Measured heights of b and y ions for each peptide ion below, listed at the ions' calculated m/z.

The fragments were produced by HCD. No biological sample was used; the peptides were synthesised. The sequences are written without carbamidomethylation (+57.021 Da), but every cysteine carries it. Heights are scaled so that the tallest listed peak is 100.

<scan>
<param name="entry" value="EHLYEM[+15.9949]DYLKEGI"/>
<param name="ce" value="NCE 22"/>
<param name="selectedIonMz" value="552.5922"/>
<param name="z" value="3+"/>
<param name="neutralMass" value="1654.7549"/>
<mz>132.102 189.123 267.109 280.176 318.166 336.653 361.708 380.193 410.171 419.221 446.261 467.684 492.739 543.256 549.216 557.260 559.345 605.758 672.299 722.408 734.327 762.837 837.435 934.361 1097.424 1210.509</mz>
<abundance>9 9 5 3 2 3 12 7 23 3 31 27 14 13 11 1 100 1 22 23 7 23 29 40 7 2</abundance>
<ann>"y1" "y2" "b2" "y5++" "y3" "b5++" "y6++" "b3" "b6++" "y7++" "y4" "b7++" "y8++" "b4" "b8++" "y9++" "y5" "b9++" "b5" "y6" "b11++" "b12++" "y7" "b7" "b8" "b9"</ann>
</scan>

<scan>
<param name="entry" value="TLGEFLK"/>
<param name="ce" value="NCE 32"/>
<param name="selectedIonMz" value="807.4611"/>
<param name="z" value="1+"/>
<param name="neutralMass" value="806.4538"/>
<mz>147.113 215.139 260.197 272.160 401.203 407.265 548.271 593.329 706.413</mz>
<abundance>49 56 56 29 78 100 24 80 20</abundance>
<ann>"y1" "b2" "y2" "b3" "b4" "y3" "b5" "y5" "y6"</ann>
</scan>

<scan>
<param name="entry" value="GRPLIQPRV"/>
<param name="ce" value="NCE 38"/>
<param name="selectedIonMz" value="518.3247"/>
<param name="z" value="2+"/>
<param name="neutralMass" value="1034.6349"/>
<mz>214.130 371.240 411.763 424.267 459.785 499.299 537.351 612.383 665.409 725.467 762.462 822.520</mz>
<abundance>13 20 7 47 27 13 67 20 100 13 13 40</abundance>
<ann>"b2" "y3" "y7++" "b4" "b8++" "y4" "b5" "y5" "b6" "y6" "b7" "y7"</ann>
</scan>

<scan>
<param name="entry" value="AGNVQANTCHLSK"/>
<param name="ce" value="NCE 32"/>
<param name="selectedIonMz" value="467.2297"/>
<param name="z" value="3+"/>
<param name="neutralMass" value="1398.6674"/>
<mz>129.066 147.113 234.145 243.109 342.177 347.229 373.187 430.208 465.727 470.236 484.288 529.756 579.290 627.288 636.312 644.318 664.822 745.366 859.409 930.446 1058.505</mz>
<abundance>55 27 60 73 32 26 12 17 36 4 32 23 21 5 8 34 13 44 60 100 26</abundance>
<ann>"b2" "y1" "y2" "b3" "b4" "y3" "y6++" "y7++" "y8++" "b5" "y4" "y9++" "y10++" "b12++" "y11++" "y5" "y12++" "y6" "y7" "y8" "y9"</ann>
</scan>

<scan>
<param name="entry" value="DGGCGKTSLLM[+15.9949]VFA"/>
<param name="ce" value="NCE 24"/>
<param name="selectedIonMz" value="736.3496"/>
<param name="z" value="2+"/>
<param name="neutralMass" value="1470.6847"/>
<mz>237.123 336.192 390.108 438.698 447.129 483.227 495.240 568.757 575.224 596.311 618.292 676.272 678.836 691.826 763.304 876.388 989.472 1082.591 1136.507 1235.576</mz>
<abundance>36 9 5 1 1 7 11 100 4 3 48 2 2 10 2 7 10 1 11 11</abundance>
<ann>"y2" "y3" "b4" "b9++" "b5" "y4" "b10++" "b11++" "b6" "y5" "b12++" "b7" "y13++" "b13++" "b8" "b9" "b10" "y10" "b11" "b12"</ann>
</scan>

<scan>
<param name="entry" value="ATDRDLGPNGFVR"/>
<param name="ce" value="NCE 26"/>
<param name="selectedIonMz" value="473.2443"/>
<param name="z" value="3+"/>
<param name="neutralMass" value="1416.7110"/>
<mz>173.092 175.119 274.187 280.127 345.190 365.180 373.701 413.706 421.256 470.728 478.277 499.239 559.247 565.807 592.320 623.320 672.331 673.844 689.373 729.353 746.394</mz>
<abundance>8 5 7 2 60 13 15 3 8 4 42 2 12 5 44 48 32 30 21 100 12</abundance>
<ann>"b2" "y1" "y2" "b5++" "y6++" "b7++" "y7++" "b8++" "y3" "b9++" "y4" "b10++" "b5" "y10++" "y5" "y11++" "b6" "y12++" "y6" "b7" "y7"</ann>
</scan>

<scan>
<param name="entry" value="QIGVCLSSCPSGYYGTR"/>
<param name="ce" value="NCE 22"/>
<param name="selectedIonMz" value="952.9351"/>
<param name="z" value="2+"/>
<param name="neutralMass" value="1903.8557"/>
<mz>175.119 242.150 276.167 299.171 333.188 398.240 496.251 558.270 659.315 671.354 716.336 754.319 758.387 803.368 803.853 832.364 845.419 888.906 900.421 1005.449 1060.452 1147.484 1234.516 1347.600 1409.619 1507.630 1572.682 1606.699 1663.720</mz>
<abundance>5 17 2 10 18 25 21 10 6 15 11 26 8 2 4 22 6 9 100 15 36 45 87 34 4 61 4 6 27</abundance>
<ann>"y1" "b2" "y2" "b3" "y3" "b4" "y4" "b5" "y5" "b6" "y6" "y13++" "b7" "y7" "y14++" "y15++" "b8" "y16++" "y8" "b9" "y9" "y10" "y11" "y12" "b13" "y13" "b14" "y14" "y15"</ann>
</scan>

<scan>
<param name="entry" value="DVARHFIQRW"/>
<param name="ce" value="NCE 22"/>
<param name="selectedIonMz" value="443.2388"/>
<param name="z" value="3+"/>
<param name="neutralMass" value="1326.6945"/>
<mz>290.154 363.688 375.208 489.257 557.307 579.300 602.341</mz>
<abundance>9 18 9 27 100 27 18</abundance>
<ann>"b5++" "b6++" "y5++" "y3" "y8++" "b5" "y4"</ann>
</scan>

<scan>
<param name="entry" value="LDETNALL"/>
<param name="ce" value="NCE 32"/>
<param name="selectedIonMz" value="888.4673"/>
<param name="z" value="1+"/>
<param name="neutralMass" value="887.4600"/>
<mz>229.118 245.186 358.161 430.266 459.209 573.251 644.289 757.373</mz>
<abundance>40 9 32 3 18 17 100 15</abundance>
<ann>"b2" "y2" "b3" "y4" "b4" "b5" "b6" "b7"</ann>
</scan>

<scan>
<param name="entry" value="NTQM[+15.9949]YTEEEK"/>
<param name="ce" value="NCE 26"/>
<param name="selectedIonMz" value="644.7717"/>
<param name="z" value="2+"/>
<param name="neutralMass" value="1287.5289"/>
<mz>147.113 216.098 276.155 344.156 405.198 491.192 534.241 537.226 587.750 635.288 654.255 755.303 798.352 884.345 945.387 1013.388 1073.446 1142.431 1174.493</mz>
<abundance>17 47 25 15 18 22 22 57 63 52 5 4 76 2 100 3 67 2 2</abundance>
<ann>"y1" "b2" "y2" "b3" "y3" "b4" "y4" "y8++" "y9++" "y5" "b5" "b6" "y6" "b7" "y7" "b8" "y8" "b9" "y9"</ann>
</scan>

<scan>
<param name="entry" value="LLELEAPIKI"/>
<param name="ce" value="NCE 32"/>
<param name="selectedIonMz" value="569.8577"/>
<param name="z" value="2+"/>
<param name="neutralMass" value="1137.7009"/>
<mz>132.102 227.175 260.197 356.218 373.281 469.302 470.334 541.371 669.382 670.413 766.435 783.497 912.540 1025.624</mz>
<abundance>5 48 31 21 2 3 49 27 2 18 3 34 100 29</abundance>
<ann>"y1" "b2" "y2" "b3" "y3" "b4" "y4" "y5" "b6" "y6" "b7" "y7" "y8" "y9"</ann>
</scan>